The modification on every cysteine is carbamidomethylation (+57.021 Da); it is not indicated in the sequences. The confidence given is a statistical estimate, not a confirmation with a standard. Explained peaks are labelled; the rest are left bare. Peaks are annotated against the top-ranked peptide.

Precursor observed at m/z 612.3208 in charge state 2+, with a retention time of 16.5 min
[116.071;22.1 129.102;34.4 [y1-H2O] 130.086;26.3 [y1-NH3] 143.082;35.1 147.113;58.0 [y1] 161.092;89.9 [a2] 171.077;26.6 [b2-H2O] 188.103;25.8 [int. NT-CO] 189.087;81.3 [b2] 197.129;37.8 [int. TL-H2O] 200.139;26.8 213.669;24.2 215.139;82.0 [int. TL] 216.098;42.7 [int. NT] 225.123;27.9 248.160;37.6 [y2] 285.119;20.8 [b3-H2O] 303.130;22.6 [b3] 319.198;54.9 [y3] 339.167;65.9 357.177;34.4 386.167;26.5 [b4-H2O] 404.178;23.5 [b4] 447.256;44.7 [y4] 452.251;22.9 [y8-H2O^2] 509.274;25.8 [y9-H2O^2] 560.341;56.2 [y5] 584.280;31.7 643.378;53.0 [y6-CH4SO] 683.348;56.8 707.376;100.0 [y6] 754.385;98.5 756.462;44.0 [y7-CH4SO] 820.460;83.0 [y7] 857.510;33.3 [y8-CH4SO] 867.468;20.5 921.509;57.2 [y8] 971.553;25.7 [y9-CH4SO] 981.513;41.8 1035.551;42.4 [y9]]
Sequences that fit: {"TSNTLM(+15.99)IQATK": "almost certain"}
Mods: oxidation on M6; Elemental formula: C50H90N14O19S; Theoretical neutral mass: 1222.6227 Da; Mass error: +3.5 ppm; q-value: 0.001; Neutral mass: 1222.627 Da

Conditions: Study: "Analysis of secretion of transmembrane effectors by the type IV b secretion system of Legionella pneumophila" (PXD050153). Organism of origin: Legionella pneumophila. Protease: trypsin. Which instrument and fragmentation? Q Exactive and HCD.